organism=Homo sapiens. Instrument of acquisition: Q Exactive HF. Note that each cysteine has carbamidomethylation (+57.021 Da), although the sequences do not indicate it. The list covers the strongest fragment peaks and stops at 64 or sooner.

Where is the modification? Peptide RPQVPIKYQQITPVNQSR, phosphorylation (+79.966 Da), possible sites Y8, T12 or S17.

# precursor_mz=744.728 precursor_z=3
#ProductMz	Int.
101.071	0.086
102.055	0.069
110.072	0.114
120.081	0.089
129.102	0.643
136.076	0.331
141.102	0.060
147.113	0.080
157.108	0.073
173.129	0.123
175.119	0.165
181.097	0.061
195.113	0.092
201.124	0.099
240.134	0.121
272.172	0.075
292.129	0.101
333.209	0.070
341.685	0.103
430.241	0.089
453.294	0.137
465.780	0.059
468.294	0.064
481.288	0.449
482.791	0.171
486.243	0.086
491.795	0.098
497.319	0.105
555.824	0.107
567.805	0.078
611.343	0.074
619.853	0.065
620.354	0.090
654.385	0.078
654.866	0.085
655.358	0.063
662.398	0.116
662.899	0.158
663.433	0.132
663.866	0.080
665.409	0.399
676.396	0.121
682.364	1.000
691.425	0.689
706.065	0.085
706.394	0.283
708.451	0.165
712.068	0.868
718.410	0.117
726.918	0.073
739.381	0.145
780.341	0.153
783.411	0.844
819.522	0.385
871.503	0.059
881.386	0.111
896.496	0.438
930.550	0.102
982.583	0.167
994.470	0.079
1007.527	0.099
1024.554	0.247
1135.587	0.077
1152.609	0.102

The modified site is S17, giving RPQVPIKYQQITPVNQS(+79.97)R. The evidence from b12++ at 726.918 and y6+ at 780.341 fits S17 and not T12. On the basis of b11++ at 676.396, y6+ at 780.341 and b8+ at 982.583, the site that fits is S17, not Y8.

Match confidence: 99%
Fragment assignments: imm(Q) (101.071); imm(Y) (136.076); y1-H2O+ (157.108); y1+ (175.119); internal YQ (292.129); y6-H3PO4++ (341.685); a4+ (453.294); b4+ (481.288); b8-H2O++ (482.791); y4-H3PO4+ (486.243); b8++ (491.795); b9++ (555.824); b10-NH3++ (611.343); b10++ (619.853); b10++ iso1 (620.354); a6+ (663.433); b11++ (676.396); y6-H3PO4+ (682.364); b6+ (691.425); precursor-H3PO4+++ (712.068); b12-NH3++ (718.410); b12++ (726.918); y6+ (780.341); y7-H3PO4+ (783.411); b7+ (819.522); y7+ (881.386); y8-H3PO4+ (896.496); b8+ (982.583); y8+ (994.470); y9-H3PO4+ (1024.554); y10-H3PO4+ (1152.609)